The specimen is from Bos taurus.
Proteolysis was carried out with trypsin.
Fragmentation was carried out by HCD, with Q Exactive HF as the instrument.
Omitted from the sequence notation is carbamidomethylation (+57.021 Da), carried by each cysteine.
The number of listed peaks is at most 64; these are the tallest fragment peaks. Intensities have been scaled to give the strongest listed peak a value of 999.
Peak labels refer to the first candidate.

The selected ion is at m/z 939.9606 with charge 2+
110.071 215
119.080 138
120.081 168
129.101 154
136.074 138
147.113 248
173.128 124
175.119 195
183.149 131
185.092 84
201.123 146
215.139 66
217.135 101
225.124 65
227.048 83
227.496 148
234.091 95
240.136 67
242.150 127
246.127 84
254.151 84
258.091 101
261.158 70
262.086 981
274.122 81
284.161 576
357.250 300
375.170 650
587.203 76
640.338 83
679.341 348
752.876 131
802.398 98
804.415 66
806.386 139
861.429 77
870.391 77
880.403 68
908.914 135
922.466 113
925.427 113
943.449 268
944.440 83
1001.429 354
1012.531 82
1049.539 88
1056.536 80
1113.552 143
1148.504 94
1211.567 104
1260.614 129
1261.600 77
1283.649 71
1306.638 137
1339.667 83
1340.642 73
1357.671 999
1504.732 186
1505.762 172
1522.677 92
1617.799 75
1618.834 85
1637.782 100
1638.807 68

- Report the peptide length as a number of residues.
  Residue count: 16.

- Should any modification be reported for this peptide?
  No, there is none to report.

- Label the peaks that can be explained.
  y1	147.113
y3	357.250
y7	806.386
y8	943.449
y9	1056.536
y10	1113.552
y11	1260.614
y12	1357.671
y12(2+)	679.341
y13	1504.732
y13(2+)	752.876
b2	262.086
b3	375.170
b13	1522.677
y1-18	129.101
y8-18	925.427
y12-18	1339.667
y12-17	1340.642
a2	234.091
internal CL-28	246.127
internal LF	261.158
internal CL	274.122
imm(H)	110.071
imm(F)	120.081

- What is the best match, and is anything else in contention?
  TCLFPFGLHCTGMPIK
P(correct): 99%